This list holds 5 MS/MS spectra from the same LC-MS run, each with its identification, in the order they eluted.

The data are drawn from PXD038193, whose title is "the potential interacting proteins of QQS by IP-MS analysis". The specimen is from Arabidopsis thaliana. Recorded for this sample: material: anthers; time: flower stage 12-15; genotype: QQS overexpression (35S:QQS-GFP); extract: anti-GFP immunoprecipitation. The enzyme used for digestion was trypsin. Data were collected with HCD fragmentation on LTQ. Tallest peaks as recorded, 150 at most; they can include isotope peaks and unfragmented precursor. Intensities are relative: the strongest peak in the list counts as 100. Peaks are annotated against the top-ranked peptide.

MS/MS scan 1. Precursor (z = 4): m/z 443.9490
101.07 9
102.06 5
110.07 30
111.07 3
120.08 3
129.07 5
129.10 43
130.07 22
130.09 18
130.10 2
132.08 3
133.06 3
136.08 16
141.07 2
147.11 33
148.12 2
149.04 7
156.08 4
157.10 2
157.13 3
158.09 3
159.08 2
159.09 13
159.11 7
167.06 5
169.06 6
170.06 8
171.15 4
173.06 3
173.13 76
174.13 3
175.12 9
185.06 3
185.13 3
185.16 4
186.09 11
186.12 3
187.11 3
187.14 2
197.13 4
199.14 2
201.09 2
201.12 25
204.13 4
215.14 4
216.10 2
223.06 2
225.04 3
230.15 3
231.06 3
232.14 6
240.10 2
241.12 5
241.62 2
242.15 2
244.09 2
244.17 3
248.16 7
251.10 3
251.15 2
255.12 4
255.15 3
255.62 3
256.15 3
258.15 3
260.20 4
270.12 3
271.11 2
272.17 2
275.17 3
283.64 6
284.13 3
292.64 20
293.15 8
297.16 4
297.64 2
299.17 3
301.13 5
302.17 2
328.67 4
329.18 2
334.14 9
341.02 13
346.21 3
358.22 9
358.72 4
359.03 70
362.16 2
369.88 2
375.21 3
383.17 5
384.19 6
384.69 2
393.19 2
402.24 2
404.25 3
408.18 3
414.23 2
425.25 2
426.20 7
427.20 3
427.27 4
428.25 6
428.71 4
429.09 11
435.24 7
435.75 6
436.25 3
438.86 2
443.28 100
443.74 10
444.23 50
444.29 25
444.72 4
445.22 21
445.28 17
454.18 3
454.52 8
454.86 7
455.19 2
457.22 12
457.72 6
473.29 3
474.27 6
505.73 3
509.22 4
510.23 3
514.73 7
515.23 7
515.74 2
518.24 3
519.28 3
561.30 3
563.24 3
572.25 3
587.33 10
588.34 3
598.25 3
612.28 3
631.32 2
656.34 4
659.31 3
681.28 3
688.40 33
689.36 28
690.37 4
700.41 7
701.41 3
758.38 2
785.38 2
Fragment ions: 147.11: y1 | 248.16: y2 | 404.25: y4 | 519.28: y5 | 656.34: y6 | 328.67: y6++ | 785.38: y7 | 393.19: y7++ | 428.71: y8++ | 457.22: y9++ | 514.73: y10++ | 572.25: y11++ | 129.10: y1-H2O | 130.09: y1-NH3 | 230.15: y2-H2O | 384.19: y7-H2O++ | 505.73: y10-H2O++ | 563.24: y11-H2O++ | 169.06: b2-H2O | 297.16: b3-H2O | 426.20: b4-H2O | 612.28: b5-H2O | 102.06: a1 | 159.08: a2 | 244.09: internal DGA | 258.15: internal GVT | 444.23: internal KEW | 110.07: imm H | 159.09: imm W | 111.07: imm H iso1 | 130.10: y1-H2O iso1 | 148.12: y1 iso1 | 329.18: y6++ iso1 | 384.69: y7-H2O++ iso1 | 427.20: b4-H2O iso1 | 457.72: y9++ iso1 | 515.23: y10++ iso1 | 515.74: y10++ iso2
Ranking: {"EGKEWDDGAEHDGVTK": "high, 99%"}
Apparently also in the isolation window: TVTIQAAGK, 2+, precursor 444.76. Ions: 201.12: b2 | 204.13: y2 | 275.17: y3 | 302.17: b3 | 346.21: y4 | 474.27: y5 | 688.40: y7

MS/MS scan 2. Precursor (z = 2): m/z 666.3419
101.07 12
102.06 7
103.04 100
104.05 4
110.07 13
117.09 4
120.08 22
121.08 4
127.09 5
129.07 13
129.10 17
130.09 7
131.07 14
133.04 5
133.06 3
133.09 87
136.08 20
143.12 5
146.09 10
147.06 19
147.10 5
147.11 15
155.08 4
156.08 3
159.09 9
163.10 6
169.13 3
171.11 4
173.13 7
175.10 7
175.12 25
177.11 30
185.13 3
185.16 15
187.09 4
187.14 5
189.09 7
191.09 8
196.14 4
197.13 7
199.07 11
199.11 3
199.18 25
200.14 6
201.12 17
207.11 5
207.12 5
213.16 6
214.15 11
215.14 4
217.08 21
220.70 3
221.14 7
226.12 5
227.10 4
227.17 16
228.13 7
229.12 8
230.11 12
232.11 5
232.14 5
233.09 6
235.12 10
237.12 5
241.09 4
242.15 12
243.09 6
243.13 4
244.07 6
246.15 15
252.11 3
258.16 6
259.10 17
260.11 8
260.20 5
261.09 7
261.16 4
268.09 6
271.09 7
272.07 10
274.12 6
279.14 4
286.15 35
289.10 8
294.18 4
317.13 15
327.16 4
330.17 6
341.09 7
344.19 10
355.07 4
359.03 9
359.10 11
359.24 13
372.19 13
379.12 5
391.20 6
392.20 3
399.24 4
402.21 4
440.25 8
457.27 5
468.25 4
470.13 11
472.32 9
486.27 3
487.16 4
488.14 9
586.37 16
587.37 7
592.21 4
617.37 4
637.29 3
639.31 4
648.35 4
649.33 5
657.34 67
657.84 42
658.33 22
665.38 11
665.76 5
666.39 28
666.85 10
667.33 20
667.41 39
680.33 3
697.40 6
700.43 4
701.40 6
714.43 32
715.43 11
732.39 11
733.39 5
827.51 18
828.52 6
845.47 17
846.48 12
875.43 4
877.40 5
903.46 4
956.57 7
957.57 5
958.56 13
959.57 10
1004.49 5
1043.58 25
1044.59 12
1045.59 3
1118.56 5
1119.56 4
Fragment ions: 175.12: y1 | 246.15: y2 | 359.24: y3 | 472.32: y4 | 586.37: y5 | 714.43: y6 | 827.51: y7 | 1043.58: y9 | 289.10: b2 | 697.40: y6-NH3 | 271.09: b2-H2O | 272.07: b2-NH3 | 359.10: b3-NH3 | 487.16: b4-H2O | 488.14: b4-NH3 | 101.07: a1 | 657.34: prec-H2O++ | 330.17: internal SEI | 102.06: imm E | 133.04: imm C(cam) | 657.84: prec-H2O++ iso1 | 658.33: prec-H2O++ iso2 | 715.43: y6 iso1 | 1044.59: y9 iso1 | 1045.59: y9 iso2
Ranking: {"QC(+57.02)SEIQNLLAR": "high, 99%"}

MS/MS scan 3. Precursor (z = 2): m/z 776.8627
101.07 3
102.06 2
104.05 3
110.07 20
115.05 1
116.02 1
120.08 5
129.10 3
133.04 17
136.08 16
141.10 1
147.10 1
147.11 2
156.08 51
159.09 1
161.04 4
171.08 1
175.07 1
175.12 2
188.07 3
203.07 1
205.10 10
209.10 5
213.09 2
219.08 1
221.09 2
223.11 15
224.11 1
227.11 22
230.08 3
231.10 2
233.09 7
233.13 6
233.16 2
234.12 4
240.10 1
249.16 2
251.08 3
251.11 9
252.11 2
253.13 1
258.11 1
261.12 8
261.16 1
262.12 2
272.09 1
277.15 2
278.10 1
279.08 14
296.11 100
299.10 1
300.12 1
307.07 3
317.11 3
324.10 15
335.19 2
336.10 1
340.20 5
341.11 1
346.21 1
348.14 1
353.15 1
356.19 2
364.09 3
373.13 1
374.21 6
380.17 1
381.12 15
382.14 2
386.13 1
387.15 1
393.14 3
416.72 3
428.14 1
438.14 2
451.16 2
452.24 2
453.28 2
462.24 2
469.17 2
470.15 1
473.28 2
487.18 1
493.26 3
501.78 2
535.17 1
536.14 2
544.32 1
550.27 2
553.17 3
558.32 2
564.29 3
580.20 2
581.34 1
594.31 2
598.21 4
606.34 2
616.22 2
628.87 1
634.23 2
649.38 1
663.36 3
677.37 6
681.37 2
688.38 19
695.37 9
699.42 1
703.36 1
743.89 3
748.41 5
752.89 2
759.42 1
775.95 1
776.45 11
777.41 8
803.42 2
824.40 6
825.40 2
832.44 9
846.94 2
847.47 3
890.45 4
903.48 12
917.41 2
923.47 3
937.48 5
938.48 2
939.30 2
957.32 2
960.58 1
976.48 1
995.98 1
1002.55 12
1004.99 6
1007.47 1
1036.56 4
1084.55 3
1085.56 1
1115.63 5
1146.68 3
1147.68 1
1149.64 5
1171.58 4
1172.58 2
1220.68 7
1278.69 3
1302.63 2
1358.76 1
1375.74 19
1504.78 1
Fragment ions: 147.11: y1 | 335.19: y3 | 493.26: y5 | 594.31: y6 | 824.40: y8 | 937.48: y9 | 1084.55: y10 | 1171.58: y11 | 1302.63: y12 | 251.11: b2 | 382.14: b3 | 469.17: b4 | 129.10: y1-H2O | 233.09: b2-H2O | 451.16: b4-H2O | 223.11: a2 | 102.06: imm E | 104.05: imm M | 120.08: imm F | 136.08: imm Y | 224.11: a2 iso1 | 825.40: y8 iso1 | 938.48: y9 iso1 | 1085.56: y10 iso1 | 1172.58: y11 iso1
Ranking: {"SYMSFIETTSASTK": "fairly high, 90%"}

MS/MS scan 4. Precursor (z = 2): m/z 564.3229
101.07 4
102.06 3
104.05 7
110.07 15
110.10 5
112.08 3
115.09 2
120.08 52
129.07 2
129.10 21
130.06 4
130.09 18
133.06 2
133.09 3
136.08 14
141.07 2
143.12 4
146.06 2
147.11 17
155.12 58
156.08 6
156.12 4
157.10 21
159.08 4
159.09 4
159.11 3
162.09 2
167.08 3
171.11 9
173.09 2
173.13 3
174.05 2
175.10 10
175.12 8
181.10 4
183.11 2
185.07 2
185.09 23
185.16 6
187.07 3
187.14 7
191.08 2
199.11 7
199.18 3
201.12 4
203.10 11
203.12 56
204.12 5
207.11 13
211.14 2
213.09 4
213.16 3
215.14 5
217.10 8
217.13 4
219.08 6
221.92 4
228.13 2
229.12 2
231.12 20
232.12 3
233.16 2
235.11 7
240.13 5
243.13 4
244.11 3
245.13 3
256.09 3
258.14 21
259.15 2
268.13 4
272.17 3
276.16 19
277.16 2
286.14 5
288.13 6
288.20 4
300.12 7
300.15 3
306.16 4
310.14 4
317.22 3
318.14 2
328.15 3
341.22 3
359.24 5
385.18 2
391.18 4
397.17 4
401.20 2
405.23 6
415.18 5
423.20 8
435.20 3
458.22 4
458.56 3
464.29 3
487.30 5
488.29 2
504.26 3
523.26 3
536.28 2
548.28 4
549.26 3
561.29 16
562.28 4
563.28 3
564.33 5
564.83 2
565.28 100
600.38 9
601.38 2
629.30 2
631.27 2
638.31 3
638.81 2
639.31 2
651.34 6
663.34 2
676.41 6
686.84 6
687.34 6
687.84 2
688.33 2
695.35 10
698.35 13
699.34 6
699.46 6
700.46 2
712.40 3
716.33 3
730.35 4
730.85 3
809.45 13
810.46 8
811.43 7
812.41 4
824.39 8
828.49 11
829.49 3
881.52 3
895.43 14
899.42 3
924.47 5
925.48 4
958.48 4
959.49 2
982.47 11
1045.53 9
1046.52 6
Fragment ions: 175.12: y1 | 288.20: y2 | 359.24: y3 | 487.30: y4 | 600.38: y5 | 828.49: y7 | 187.07: b2 | 300.15: b3 | 159.08: a2 | 101.07: imm Q | 102.06: imm E | 601.38: y5 iso1 | 829.49: y7 iso1
Ranking: {"ADIEVLQAIR": "fairly high, 90%"}
Apparently also in the isolation window: VMSPTESFIHGLDEK, 3+, precursor 563.94. Ions: 147.11: y1 | 231.12: b2 | 276.16: y2 | 318.14: b3 | 391.18: y3 | 504.26: y4 | 561.29: y5 | 698.35: y6 | 1045.53: y9

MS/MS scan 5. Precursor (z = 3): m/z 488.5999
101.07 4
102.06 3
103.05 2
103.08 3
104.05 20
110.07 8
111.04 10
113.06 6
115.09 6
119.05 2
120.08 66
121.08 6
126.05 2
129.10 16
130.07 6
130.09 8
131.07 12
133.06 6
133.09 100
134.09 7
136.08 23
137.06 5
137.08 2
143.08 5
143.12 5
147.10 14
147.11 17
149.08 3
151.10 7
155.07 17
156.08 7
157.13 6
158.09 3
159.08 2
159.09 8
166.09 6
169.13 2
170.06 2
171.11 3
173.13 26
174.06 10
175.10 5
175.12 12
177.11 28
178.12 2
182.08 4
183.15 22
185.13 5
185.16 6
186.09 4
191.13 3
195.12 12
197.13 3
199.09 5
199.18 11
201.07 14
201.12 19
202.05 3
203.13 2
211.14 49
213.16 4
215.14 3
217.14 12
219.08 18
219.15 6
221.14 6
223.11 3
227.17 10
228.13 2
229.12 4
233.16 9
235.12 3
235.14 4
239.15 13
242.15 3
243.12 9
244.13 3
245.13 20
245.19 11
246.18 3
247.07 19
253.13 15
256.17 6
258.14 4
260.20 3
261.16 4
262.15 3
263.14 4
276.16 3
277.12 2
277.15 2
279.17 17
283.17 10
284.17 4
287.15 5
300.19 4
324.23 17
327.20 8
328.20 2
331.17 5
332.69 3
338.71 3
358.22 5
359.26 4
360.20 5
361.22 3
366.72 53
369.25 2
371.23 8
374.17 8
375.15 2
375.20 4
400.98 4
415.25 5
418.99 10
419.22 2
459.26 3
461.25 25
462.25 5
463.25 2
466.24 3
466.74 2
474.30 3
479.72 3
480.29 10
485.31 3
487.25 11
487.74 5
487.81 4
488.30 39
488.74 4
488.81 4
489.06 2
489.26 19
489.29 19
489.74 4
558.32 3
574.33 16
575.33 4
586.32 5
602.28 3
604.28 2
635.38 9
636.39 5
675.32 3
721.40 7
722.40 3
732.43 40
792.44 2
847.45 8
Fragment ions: 175.12: y1 | 360.20: y3 | 461.25: y4 | 574.33: y5 | 721.40: y6 | 792.44: y7 | 143.08: b2 | 256.17: b3 | 369.25: b4 | 158.09: y1-NH3 | 115.09: a2 | 120.08: imm F | 121.08: imm F iso1 | 462.25: y4 iso1 | 463.25: y4 iso2 | 575.33: y5 iso1 | 722.40: y6 iso1
Ranking: {"AAILSTDAFLTNAR": "fairly high, 90%"}